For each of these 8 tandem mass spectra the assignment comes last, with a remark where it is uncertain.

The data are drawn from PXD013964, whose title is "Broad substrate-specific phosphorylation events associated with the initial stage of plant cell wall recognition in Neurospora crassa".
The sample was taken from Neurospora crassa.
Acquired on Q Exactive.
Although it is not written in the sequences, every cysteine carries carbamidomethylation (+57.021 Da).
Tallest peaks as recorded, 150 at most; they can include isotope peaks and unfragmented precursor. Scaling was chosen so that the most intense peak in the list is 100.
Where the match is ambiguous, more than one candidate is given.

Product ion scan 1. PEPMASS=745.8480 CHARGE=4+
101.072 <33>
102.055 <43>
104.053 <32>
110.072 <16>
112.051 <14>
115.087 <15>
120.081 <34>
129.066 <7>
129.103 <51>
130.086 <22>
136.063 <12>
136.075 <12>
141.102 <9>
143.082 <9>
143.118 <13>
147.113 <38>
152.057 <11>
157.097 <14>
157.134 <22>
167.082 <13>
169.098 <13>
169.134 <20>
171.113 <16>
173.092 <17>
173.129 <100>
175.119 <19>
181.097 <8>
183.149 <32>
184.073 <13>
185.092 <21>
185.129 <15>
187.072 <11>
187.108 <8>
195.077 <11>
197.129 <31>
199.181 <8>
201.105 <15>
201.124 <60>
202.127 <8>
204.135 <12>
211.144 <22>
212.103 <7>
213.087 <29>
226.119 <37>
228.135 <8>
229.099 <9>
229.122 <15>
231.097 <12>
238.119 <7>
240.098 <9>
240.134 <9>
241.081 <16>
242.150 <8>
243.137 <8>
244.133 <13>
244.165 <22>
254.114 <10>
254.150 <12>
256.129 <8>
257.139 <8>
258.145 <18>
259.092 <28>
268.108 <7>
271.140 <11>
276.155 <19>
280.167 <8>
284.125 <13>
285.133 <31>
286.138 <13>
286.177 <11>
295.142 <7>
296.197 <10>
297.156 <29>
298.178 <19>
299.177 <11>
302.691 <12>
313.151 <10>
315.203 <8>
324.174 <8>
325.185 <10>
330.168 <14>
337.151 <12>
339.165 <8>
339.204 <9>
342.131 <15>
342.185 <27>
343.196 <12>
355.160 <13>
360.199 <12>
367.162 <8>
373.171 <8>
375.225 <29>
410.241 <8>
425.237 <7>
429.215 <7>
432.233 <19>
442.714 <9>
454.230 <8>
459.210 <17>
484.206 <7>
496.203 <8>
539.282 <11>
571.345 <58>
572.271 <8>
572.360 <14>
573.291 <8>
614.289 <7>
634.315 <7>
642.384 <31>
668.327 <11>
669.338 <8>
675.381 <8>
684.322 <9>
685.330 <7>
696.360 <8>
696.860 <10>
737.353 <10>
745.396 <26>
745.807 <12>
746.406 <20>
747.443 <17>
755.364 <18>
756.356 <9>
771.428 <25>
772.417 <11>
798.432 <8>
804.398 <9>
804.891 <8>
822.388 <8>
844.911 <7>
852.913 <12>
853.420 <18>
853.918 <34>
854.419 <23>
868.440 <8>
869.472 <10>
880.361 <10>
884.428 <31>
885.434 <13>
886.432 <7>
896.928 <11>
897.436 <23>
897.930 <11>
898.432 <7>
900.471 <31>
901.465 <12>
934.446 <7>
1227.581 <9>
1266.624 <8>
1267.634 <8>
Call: no peptide assigned

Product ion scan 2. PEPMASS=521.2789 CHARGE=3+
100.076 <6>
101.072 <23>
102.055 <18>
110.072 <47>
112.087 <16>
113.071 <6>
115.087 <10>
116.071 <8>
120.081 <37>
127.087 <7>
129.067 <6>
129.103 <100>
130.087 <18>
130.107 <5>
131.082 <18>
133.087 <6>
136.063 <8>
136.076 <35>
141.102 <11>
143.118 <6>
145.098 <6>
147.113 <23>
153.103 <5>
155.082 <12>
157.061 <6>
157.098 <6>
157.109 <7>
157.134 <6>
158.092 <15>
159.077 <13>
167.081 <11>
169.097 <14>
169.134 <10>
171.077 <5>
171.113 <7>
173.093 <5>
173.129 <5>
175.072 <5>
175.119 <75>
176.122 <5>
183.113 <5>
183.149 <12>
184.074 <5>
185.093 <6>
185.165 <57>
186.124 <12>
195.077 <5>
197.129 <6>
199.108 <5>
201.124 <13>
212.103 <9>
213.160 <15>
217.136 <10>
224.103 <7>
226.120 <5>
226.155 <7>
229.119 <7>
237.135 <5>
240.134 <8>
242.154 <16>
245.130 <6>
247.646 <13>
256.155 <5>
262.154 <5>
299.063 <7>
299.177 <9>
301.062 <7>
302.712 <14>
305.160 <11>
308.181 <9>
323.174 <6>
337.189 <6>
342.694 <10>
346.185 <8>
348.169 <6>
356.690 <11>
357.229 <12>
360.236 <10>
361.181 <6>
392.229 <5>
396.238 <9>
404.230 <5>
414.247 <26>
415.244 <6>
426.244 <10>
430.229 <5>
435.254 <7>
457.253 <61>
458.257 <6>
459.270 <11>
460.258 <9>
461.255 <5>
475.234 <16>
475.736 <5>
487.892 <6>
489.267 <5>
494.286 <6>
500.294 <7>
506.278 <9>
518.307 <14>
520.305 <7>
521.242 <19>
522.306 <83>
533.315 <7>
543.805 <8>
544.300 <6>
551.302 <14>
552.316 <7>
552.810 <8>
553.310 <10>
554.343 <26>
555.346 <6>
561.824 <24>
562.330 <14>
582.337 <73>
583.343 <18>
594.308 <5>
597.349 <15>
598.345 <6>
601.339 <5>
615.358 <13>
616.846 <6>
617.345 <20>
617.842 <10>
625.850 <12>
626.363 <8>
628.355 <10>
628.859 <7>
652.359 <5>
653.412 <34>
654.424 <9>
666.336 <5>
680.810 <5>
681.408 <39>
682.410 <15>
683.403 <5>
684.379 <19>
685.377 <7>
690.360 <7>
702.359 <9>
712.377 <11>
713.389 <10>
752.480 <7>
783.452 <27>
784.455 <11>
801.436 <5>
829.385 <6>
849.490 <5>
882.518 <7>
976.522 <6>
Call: RVASPAVVS(+79.97)PGTGKR (high, 99%)
Peak labels:
mz,ion
175.119,y1
582.337,b6
681.408,b7
120.081,b2-NH3++
653.412,a7
783.452,y8-H3PO4
554.343,a6
414.247,b4
684.379,y7-H3PO4
583.343,b6 13C
112.087,immonium R-NH3
682.410,b7 13C
158.092,y1-NH3
597.349,y6-H2O
518.307,y5
615.358,y6
784.455,y8-H3PO4 13C
360.236,y3
342.694,y7-H3PO4++
553.310,b12-H3PO4++ 13C
299.177,y6-H2O++
396.238,b4-H2O
654.424,a7 13C
308.181,y6++
552.810,b12-H3PO4++
882.518,y9-H3PO4
157.109,y1-H2O
685.377,y7-H3PO4 13C
500.294,y5-H2O
415.244,b4 13C
598.345,y6-H2O 13C
555.346,a6 13C
256.155,b5++
392.229,y8-H3PO4++
849.490,b9-H3PO4
176.122,y1 13C
683.403,b7 13C2

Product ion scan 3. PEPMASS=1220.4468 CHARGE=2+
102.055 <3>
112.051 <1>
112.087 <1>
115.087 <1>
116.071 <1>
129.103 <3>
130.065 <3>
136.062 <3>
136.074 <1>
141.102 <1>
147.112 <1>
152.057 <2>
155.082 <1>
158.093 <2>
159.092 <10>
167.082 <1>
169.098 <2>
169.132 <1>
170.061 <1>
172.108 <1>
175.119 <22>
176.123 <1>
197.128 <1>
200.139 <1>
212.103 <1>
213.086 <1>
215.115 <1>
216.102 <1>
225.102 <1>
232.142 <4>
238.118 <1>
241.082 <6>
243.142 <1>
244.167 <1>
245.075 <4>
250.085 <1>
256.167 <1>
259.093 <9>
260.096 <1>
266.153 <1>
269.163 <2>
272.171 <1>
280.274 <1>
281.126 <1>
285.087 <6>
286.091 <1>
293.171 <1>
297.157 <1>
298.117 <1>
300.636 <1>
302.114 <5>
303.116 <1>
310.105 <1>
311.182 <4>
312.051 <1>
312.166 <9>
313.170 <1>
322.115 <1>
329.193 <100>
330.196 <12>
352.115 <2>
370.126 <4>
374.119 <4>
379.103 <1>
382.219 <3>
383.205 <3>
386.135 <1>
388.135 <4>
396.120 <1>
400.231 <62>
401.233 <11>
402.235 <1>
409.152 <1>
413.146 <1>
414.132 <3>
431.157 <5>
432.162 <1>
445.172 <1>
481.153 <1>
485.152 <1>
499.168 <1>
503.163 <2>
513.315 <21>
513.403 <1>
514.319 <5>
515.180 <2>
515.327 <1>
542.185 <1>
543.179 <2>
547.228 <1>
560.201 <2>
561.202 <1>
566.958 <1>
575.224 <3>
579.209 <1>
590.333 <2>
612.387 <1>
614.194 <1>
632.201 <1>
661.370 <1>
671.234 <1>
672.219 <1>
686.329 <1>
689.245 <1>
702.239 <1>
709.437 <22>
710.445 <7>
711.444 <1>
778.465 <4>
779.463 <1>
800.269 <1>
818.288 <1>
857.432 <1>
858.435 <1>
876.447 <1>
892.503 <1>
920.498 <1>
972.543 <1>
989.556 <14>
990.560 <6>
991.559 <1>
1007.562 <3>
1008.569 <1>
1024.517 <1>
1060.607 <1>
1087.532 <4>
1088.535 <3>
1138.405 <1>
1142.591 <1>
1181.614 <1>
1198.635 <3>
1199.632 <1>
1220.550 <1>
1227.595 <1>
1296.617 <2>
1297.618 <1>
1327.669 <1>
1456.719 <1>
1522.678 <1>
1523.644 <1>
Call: WDEEEEES(+79.97)S(+79.97)APNS(+79.97)PVLAPGR via the M+1 peak (high, 99%)
Peak labels:
mz,ion
329.193,y3
400.231,y4
175.119,y1
709.437,y7
513.315,y5
989.556,y10-H3PO4
330.196,y3 13C
401.233,y4 13C
159.092,immonium W
259.093,internal EE
312.166,y3-NH3
710.445,y7 13C
990.560,y10-H3PO4 13C
241.082,internal EE-H2O
302.114,b2
514.319,y5 13C
431.157,b3
374.119,internal DEE
232.142,y2
388.135,internal EEE
1087.532,y10
370.126,internal EEE-H2O
245.075,internal DE
311.182,y3-H2O
778.465,y8-H3PO4
1088.535,y10 13C
102.055,immonium E
575.224,internal PNS(+79.97)PV
382.219,y4-H2O
383.205,y4-NH3
560.201,b4
158.093,y1-NH3
169.098,internal AP
503.163,internal DEEE
212.103,internal PN
612.387,y6
413.146,b3-H2O
779.463,y8-H3PO4 13C
671.234,b5-H2O
689.245,b5
892.503,y9-H3PO4
155.082,internal PG
991.559,y10-H3PO4 13C2
1523.644,y14-H3PO4
303.116,b2 13C
542.185,b4-H2O
141.102,internal AP-CO
818.288,b6
215.115,y2-NH3
711.444,y7 13C2
379.103,internal PNS(+79.97)
169.132,internal PV-CO
432.162,b3 13C
197.128,internal PV
313.170,y3-NH3 13C
1227.595,y12-H3PO4
561.202,b4 13C
402.235,y4 13C2
112.087,immonium R-NH3
176.123,y1 13C
800.269,b6-H2O
515.327,y5 13C2
260.096,internal EE 13C

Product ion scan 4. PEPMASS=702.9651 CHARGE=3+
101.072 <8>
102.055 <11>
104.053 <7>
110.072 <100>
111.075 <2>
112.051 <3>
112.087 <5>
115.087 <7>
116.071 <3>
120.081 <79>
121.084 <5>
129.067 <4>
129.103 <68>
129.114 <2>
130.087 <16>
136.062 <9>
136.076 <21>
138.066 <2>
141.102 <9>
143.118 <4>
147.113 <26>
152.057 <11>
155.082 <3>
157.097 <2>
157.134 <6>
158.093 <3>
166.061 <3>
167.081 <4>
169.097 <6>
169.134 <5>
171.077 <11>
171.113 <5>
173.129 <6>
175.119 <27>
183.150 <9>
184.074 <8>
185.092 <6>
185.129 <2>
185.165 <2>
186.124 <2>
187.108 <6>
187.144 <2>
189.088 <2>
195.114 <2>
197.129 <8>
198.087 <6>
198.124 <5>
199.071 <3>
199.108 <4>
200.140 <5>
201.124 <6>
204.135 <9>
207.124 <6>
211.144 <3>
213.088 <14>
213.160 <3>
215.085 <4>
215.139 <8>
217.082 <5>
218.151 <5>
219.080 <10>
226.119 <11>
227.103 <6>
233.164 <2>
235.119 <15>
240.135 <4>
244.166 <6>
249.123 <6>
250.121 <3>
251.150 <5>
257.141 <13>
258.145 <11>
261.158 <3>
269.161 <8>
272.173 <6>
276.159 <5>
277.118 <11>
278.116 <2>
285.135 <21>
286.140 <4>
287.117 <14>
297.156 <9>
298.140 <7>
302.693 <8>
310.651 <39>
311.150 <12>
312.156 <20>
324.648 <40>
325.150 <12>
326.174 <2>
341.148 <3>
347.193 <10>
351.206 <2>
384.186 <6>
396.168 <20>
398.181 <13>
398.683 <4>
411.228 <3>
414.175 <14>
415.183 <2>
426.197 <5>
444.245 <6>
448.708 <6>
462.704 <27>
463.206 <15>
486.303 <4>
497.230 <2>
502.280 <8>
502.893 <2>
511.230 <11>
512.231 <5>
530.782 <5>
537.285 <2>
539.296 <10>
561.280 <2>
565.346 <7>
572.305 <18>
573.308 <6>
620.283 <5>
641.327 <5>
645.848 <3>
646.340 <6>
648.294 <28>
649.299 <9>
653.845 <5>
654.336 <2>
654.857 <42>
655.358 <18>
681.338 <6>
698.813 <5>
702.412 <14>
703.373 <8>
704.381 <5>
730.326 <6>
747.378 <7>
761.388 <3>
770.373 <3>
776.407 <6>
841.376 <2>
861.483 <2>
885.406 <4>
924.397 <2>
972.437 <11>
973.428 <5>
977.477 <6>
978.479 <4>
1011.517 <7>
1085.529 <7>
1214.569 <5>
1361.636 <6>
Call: HFEPHFEISDES(+79.97)PQAEK (high, 98%)
Peak labels:
mz,ion
110.072,immonium H
120.081,immonium F
129.103,y1-H2O
324.648,b5++
648.294,b5
462.704,b7++
147.113,y1
285.135,b2
396.168,b3-H2O
572.305,y5
130.087,y1-NH3
463.206,b7++ 13C
235.119,internal PH
414.175,b3
398.181,b6++
257.141,a2
325.150,b5++ 13C
102.055,immonium E
277.118,internal FE
258.145,y2-H2O
972.437,y9-H3PO4
511.230,b4
226.119,internal PQ
347.193,y3
649.299,b5 13C
297.156,internal PQA
101.072,immonium Q
249.123,internal FE-CO
173.129,internal IS-CO
1361.636,y12-H3PO4
573.308,y5 13C
201.124,internal IS
207.124,internal PH-CO
227.103,internal EP
426.197,internal PQAE
641.327,y6-H3PO4
620.283,b10++
973.428,y9-H3PO4 13C
512.231,b4 13C
276.159,y2
121.084,immonium F 13C
198.124,internal PQ-CO
286.140,b2 13C
199.108,internal EP-CO
398.683,b6++ 13C
770.373,y7-H3PO4
111.075,immonium H 13C
924.397,b7
415.183,b3 13C

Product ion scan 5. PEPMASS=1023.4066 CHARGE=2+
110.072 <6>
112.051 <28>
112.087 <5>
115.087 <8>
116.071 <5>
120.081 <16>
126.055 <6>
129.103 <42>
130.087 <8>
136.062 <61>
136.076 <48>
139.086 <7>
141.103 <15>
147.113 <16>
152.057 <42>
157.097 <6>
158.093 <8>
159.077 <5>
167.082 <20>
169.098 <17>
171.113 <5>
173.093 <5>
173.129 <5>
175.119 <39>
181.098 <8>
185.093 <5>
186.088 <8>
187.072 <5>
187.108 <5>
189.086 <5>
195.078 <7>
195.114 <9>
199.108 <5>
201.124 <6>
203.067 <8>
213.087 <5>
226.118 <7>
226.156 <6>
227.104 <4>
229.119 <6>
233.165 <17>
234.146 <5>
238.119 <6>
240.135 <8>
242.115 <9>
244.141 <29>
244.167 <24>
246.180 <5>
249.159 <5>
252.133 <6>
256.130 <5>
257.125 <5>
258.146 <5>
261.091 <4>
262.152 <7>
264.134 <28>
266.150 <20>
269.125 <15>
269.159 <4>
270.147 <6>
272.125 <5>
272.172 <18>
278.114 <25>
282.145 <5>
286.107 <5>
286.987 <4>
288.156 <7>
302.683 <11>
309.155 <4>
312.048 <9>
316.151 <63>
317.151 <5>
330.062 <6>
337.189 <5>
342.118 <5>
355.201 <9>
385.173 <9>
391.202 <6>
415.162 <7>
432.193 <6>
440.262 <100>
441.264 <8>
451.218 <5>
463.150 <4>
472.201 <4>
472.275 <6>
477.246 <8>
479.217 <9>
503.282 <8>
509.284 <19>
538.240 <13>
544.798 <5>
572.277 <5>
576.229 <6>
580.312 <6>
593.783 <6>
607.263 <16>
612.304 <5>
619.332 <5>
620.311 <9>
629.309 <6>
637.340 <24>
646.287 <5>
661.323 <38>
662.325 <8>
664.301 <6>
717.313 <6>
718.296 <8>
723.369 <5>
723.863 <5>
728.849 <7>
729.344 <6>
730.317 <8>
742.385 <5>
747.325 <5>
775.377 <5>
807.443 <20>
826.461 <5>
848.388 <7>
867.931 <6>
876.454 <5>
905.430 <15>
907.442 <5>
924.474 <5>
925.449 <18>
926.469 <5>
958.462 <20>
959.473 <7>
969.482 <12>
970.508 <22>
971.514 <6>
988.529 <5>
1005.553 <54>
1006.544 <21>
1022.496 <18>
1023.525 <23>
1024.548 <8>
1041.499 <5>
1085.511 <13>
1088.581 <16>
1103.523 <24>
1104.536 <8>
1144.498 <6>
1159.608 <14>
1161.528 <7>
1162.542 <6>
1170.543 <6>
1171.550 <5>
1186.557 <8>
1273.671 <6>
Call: SDIYNAT(+79.97)PTGLQS(+79.97)PVS(+79.97)R (high, 98%)
Peak labels:
mz,ion
440.262,y4-H3PO4
316.151,b3
136.076,immonium Y
175.119,y1
244.141,y2-H3PO4
1103.523,y10-H3PO4
607.263,y5-H3PO4
905.430,y8-H3PO4
538.240,y4
479.217,b4
441.264,y4-H3PO4 13C
203.067,b2
1104.536,y10-H3PO4 13C
158.093,y1-NH3
288.156,a3
238.119,internal PTG-H2O
391.202,internal IYN
576.229,b5-NH3
664.301,b6
256.130,internal PTG
342.118,y2
112.087,immonium R-NH3
646.287,b6-H2O
317.151,b3 13C
451.218,a4
747.325,b7-H3PO4

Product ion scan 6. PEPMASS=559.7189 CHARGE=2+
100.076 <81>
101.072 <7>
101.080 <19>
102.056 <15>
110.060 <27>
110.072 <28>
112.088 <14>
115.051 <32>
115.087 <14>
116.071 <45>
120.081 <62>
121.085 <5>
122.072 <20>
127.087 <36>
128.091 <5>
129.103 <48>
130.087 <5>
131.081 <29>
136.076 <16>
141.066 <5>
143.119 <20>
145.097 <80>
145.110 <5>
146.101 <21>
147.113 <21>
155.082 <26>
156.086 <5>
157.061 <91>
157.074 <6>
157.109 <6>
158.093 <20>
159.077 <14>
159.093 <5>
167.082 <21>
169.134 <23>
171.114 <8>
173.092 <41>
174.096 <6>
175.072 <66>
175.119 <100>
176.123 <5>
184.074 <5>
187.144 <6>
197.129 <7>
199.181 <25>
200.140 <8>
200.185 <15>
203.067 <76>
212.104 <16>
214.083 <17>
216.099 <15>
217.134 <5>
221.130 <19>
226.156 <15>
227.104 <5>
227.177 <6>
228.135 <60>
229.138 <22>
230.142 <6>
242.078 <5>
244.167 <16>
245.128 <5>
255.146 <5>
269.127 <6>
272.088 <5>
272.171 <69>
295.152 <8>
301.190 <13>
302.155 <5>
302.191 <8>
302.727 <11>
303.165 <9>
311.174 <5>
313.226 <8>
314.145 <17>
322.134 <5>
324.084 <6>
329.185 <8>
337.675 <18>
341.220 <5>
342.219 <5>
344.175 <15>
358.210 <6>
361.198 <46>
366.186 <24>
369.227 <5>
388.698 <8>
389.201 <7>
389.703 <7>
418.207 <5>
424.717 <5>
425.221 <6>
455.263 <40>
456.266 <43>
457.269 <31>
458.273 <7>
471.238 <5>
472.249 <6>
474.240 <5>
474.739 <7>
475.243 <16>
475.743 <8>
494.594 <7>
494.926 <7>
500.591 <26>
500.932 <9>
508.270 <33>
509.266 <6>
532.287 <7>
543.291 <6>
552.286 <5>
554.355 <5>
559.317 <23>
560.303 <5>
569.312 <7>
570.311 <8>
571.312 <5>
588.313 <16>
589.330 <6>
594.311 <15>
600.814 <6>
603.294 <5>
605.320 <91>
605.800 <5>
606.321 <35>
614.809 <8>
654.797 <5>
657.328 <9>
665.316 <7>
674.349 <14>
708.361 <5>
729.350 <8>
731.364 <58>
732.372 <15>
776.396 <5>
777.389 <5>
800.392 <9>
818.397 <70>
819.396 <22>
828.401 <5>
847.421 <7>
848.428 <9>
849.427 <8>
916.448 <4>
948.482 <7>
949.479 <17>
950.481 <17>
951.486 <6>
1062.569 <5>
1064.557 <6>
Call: SDSGS(+79.97)PFWR (high, 99%)
Peak labels:
mz,ion
175.119,y1
605.320,y4
203.067,b2
818.397,y7-H3PO4
175.072,a2
120.081,immonium F
731.364,y6-H3PO4
361.198,y2
606.321,y4 13C
508.270,y3
366.186,y6-H3PO4++
819.396,y7-H3PO4 13C
158.093,y1-NH3
337.675,y5-H3PO4++
732.372,y6-H3PO4 13C
344.175,y2-NH3
674.349,y5-H3PO4
112.088,immonium R-NH3
303.165,y4++
509.266,y3 13C
157.109,y1-H2O
159.093,immonium W
176.123,y1 13C
121.085,immonium F 13C
272.088,b3-H2O

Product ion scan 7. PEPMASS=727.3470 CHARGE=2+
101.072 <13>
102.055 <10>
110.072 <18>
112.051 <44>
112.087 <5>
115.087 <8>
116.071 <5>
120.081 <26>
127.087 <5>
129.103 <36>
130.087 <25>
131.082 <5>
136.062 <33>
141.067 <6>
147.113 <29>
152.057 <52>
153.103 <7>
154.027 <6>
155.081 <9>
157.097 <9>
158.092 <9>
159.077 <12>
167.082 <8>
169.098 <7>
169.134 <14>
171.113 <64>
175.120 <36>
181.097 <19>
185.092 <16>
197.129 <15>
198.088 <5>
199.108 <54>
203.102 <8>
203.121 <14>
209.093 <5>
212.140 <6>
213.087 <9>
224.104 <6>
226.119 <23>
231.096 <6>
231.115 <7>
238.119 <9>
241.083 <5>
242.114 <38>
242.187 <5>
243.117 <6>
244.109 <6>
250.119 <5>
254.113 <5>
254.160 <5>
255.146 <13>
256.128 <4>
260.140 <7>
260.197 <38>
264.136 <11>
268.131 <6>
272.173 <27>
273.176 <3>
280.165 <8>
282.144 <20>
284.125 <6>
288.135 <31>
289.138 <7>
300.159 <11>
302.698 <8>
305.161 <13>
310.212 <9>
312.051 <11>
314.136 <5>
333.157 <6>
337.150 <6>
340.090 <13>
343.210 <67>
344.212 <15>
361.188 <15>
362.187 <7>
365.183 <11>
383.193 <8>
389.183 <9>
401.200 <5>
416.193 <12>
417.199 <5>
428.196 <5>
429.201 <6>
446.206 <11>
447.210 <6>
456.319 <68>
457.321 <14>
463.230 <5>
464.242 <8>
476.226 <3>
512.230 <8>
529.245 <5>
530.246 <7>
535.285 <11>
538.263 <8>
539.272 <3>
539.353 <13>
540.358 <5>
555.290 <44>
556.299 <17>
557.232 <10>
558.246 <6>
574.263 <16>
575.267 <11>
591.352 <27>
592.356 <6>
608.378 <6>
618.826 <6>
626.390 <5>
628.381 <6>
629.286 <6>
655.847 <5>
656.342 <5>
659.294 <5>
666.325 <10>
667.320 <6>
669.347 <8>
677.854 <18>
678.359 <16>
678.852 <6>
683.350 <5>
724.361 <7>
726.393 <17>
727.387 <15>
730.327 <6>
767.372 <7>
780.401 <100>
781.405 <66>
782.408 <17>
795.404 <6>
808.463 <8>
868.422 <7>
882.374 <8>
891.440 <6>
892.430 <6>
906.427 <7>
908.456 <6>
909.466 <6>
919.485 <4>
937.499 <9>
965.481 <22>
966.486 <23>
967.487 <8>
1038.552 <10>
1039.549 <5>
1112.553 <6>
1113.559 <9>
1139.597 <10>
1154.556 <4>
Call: TPTTEEAST(+79.97)PVLK (fairly high, 90%); or TPTTEEAS(+79.97)TPVLK (very low, 10%)
Localization is not certain.
Peak labels, taking the likeliest candidate:
mz,ion
456.319,y4
171.113,a2
199.108,b2
260.197,y2
129.103,y1-H2O
147.113,y1
130.087,y1-NH3
282.144,b3-H2O
181.097,b2-H2O
457.321,y4 13C
340.090,internal AST(+79.97)
539.353,y5-H3PO4
300.159,b3
102.055,immonium E
310.212,internal PVL
383.193,b4-H2O
530.246,b5
906.427,y8-H2O
724.361,y6
558.246,internal PTTEE
795.404,y7
730.327,b7
629.286,internal PTTEEA
429.201,internal PTTE
401.200,b4
659.294,b6
626.390,y6-H3PO4
242.187,y2-H2O
540.358,y5-H3PO4 13C

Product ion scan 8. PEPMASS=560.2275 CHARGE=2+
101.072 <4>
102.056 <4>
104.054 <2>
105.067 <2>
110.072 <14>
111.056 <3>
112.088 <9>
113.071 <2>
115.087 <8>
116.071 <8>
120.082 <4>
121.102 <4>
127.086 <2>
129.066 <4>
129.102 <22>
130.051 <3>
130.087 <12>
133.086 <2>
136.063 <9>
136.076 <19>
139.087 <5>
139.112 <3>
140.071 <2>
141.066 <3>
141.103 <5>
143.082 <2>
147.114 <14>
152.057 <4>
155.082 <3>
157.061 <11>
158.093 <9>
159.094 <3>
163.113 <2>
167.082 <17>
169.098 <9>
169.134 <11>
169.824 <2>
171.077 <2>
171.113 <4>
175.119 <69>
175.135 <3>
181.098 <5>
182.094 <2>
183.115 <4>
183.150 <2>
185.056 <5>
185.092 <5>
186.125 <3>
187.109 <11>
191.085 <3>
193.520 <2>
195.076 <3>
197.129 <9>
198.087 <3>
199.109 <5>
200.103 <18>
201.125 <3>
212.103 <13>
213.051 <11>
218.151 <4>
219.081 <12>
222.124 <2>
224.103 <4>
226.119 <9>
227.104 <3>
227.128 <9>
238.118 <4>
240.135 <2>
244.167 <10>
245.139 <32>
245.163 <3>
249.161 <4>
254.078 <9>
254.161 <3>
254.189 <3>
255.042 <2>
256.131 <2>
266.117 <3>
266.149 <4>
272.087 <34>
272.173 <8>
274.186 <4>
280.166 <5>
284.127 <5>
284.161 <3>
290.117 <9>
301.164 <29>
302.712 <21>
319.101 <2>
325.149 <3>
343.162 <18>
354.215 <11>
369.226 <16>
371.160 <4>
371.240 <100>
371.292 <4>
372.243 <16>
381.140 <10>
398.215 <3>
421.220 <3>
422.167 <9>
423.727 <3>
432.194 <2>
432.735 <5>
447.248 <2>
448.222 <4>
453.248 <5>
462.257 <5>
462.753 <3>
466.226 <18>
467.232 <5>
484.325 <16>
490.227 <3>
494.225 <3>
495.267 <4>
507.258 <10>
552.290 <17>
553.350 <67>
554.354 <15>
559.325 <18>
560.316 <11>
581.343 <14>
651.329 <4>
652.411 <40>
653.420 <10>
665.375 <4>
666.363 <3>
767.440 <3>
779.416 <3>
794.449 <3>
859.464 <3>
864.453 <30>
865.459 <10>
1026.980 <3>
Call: SS(+79.97)DVS(+79.97)LPVR (low, 60%); or S(+79.97)SDVS(+79.97)LPVR (very low, 35%)
Localization is not certain.
Peak labels, taking the likeliest candidate:
mz,ion
371.240,y3
175.119,y1
553.350,y5-H3PO4
652.411,y6-H3PO4
272.087,b3-H3PO4
372.243,y3 13C
484.325,y4
554.354,y5-H3PO4 13C
354.215,y3-NH3
157.061,b2-H3PO4
653.420,y6-H3PO4 13C
112.088,immonium R-NH3
158.093,y1-NH3
371.160,b4-H3PO4
274.186,y2
651.329,y5
767.440,y7-H3PO4
159.094,y1-NH3 13C